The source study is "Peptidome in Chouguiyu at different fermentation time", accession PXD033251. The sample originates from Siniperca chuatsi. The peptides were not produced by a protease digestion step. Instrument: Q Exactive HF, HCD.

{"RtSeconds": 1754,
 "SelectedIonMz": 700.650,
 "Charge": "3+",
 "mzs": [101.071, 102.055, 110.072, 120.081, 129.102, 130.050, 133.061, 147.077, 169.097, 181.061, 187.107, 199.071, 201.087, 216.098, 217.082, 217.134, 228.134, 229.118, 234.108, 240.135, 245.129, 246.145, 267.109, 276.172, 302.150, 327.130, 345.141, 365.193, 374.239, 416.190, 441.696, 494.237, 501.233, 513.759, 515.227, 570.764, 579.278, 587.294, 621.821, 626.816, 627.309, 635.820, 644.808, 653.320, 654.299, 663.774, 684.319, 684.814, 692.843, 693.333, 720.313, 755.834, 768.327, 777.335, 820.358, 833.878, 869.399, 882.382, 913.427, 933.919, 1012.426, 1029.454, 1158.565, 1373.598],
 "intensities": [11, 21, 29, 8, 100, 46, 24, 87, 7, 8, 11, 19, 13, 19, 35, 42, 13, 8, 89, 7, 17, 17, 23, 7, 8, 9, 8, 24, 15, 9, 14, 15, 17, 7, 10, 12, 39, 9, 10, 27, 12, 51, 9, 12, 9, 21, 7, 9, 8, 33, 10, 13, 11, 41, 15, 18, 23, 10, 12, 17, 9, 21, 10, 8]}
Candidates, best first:
#1 VQHEMEEAQERADIAESQ (90%)
Mods: none; Chemical formula: C84H134N26O35S; Calculated monoisotopic mass: 2098.9226 Da; Share of listed intensity explained: 41%; Bonds covered: 8 of 17; Observed mass: 2098.928 Da; Order not shown by the fragments: V1-Q2, M5-D13
Explained peaks:
  101.071 Imm-Q
  102.055 Imm-E
  110.072 Imm-H
  130.050 y1-NH3
  147.077 y1
  216.098 y2-H2O
  217.082 y2-NH3
  228.134 b2
  234.108 y2
  345.141 y3-H2O
  365.193 b3
  494.237 b4
  501.233 y9-NH3^2
  768.327 b13-H2O^2
  777.335 b13^2
  833.878 b14^2
  869.399 b15^2
  933.919 b16^2